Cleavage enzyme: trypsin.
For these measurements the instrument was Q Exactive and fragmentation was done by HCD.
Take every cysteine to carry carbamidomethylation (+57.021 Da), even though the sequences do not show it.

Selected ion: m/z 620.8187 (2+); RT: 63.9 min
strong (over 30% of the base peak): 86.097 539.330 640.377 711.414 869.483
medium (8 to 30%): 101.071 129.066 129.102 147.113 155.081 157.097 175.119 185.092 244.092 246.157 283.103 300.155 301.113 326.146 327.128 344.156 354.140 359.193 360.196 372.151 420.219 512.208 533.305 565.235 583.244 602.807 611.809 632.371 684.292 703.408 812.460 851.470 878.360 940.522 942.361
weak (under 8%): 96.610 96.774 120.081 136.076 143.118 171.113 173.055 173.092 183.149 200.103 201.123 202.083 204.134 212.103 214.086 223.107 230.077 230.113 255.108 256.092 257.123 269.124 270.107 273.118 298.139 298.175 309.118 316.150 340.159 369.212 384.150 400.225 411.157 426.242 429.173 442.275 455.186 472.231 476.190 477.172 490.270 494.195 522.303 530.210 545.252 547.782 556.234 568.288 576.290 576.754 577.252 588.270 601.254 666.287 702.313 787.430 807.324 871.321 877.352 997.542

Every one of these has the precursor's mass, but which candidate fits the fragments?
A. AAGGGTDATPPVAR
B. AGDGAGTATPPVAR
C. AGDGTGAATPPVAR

B, that is, AGDGAGTATPPVAR. Matched b and y ion counts: 11 for A, 16 for B and 14 for C.

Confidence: very high
Identified fragments: 101.071 a2, 129.066 b2, 143.118 internal VA-28, 155.081 internal TA-18, 171.113 internal VA, 173.055 internal GD, 173.092 internal TA, 175.119 y1, 212.103 internal AGT-18, 230.077 internal GDG, 230.113 internal AGT, 244.092 b3, 246.157 y2, 273.118 a4, 283.103 b4-18, 301.113 b4, 344.156 a5, 354.140 b5-18, 372.151 b5, 411.157 b6-18, 426.242 y9-18^2, 429.173 b6, 442.275 y4, 490.270 y11-18^2, 512.208 b7-18, 522.303 y5-17, 539.330 y5, 547.782 y12-18^2, 576.290 y13-18^2, 583.244 b8-18, 601.254 b8, 611.809 parent-18^2, 640.377 y6, 684.292 b9-18, 711.414 y7, 812.460 y8, 851.470 y9-18, 869.483 y9, 940.522 y10, 997.542 y11